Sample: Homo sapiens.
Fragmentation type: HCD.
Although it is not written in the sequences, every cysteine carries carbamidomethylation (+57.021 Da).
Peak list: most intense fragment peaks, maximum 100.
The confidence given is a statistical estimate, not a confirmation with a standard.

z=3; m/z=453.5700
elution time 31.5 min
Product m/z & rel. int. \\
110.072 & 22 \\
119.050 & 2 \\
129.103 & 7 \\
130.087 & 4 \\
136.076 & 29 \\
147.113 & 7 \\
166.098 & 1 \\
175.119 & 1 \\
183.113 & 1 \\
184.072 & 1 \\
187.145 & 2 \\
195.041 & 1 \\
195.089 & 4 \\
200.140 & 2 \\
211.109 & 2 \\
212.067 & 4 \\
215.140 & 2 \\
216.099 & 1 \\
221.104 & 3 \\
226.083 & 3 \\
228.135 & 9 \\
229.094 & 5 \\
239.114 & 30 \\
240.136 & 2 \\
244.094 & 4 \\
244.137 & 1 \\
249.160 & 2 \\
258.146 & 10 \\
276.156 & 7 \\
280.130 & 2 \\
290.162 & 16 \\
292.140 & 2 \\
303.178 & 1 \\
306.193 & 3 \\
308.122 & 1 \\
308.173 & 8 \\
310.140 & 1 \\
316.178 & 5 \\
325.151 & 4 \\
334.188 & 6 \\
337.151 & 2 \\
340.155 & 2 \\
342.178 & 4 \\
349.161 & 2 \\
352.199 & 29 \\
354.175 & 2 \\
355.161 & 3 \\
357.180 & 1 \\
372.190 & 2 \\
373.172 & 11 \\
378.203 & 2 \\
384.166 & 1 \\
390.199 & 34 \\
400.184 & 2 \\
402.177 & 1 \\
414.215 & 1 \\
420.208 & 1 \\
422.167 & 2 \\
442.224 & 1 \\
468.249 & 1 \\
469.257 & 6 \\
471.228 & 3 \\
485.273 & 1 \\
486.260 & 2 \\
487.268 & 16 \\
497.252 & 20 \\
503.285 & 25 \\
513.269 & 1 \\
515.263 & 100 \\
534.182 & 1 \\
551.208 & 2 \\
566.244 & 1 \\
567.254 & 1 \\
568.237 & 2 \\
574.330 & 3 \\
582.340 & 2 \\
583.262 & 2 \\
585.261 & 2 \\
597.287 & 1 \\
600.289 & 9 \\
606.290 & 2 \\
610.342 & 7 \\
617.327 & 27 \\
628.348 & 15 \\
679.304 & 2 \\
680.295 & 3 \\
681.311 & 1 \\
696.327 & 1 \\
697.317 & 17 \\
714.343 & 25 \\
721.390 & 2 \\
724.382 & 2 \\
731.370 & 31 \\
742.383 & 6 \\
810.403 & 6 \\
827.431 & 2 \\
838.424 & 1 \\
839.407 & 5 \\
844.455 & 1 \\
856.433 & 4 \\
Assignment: HTIYINNLNEK
Estimated confidence: 90%
Other candidates: -
Modifications: none
Molecular formula: C60H95N17O19
Calculated monoisotopic mass: 1357.6990 Da
Precursor mass error: -8.0 ppm
Organism: Homo sapiens
Neutral mass: 1357.688 Da
Matched peaks: y1 (147.11), y2 (276.16), y3 (390.20), y4 (503.29), y5 (617.33), y6 (731.37), y7 (844.46), b2 (239.11), b3 (352.20), b4 (515.26), b5 (628.35), b6 (742.38), b7 (856.43), y1-H2O (129.10), y1-NH3 (130.09), y2-H2O (258.15), y3-H2O (372.19), y3-NH3 (373.17), y4-H2O (485.27), y4-NH3 (486.26), y6-NH3 (714.34), y6-H2O++ (357.18), y7-NH3 (827.43), y7-NH3++ (414.22), b2-H2O (221.10), b3-H2O (334.19), b4-H2O (497.25), b5-H2O (610.34), b6-H2O (724.38), b7-H2O (838.42), b7-NH3 (839.41), b7-NH3++ (420.21), a4 (487.27), int TI-CO (187.15), int IN-CO (200.14), int TI (215.14), int NE-CO (216.10), int NE-H2O (226.08), int IN (228.14), int NN (229.09), int NE (244.09), int INN (342.18), int TIY (378.20), imm. H (110.07), imm. Y (136.08)